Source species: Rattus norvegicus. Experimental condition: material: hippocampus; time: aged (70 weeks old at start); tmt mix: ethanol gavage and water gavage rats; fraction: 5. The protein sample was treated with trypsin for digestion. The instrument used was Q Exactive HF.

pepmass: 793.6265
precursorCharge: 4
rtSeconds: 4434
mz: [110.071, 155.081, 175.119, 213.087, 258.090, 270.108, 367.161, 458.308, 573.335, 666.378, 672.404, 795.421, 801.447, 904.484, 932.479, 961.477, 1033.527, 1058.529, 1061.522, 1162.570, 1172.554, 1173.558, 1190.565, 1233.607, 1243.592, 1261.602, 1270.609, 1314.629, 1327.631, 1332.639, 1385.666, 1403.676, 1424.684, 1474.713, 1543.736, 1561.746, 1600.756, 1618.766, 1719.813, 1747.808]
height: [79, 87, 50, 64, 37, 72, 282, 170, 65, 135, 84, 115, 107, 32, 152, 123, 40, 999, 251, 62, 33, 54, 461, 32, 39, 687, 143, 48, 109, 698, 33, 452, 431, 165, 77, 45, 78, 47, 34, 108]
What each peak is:
- 110.071: imm(H)
- 155.081: PG internal
- 175.119: y(1)
- 213.087: PD internal
- 258.090: PC(+57.02) internal
- 270.108: GPD internal
- 367.161: PGPD internal
- 458.308: y(4)
- 573.335: y(5)
- 666.378: b(3)
- 672.404: y(6)
- 795.421: b(4)
- 801.447: y(7)
- 904.484: a(5)
- 932.479: b(5)
- 961.477: y(8)
- 1033.527: a(6)
- 1058.529: y(9)
- 1061.522: b(6)
- 1162.570: a(7)
- 1172.554: b(7)-H2O
- 1173.558: y(10)
- 1190.565: b(7)
- 1233.607: a(8)
- 1243.592: b(8)-H2O
- 1261.602: b(8)
- 1270.609: y(11)
- 1314.629: b(9)-H2O
- 1327.631: y(12)
- 1332.639: b(9)
- 1385.666: b(10)-H2O
- 1403.676: b(10)
- 1424.684: y(13)
- 1474.713: b(11)
- 1543.736: b(12)-H2O
- 1561.746: b(12)
- 1600.756: b(13)-H2O
- 1618.766: b(13)
- 1719.813: a(14)
- 1747.808: b(14)
Best hit: (+304.21)-FVDEHEEAAAASGEPGPDPC(+57.02)EVDGLLR
Est. probability: 0.99
Modified residues: a TMTpro tag on the N-terminus and carbamidomethylation on C20
Elemental formula: C129[13C]7H208N34[15N]2O49S
Precursor error: -0.6 ppm
Explained intensity: 100%
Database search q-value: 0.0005
Species: Rattus norvegicus
Neutral mass: 3170.477 Da
Residues whose order the peaks leave open: F1-D3, G24-L26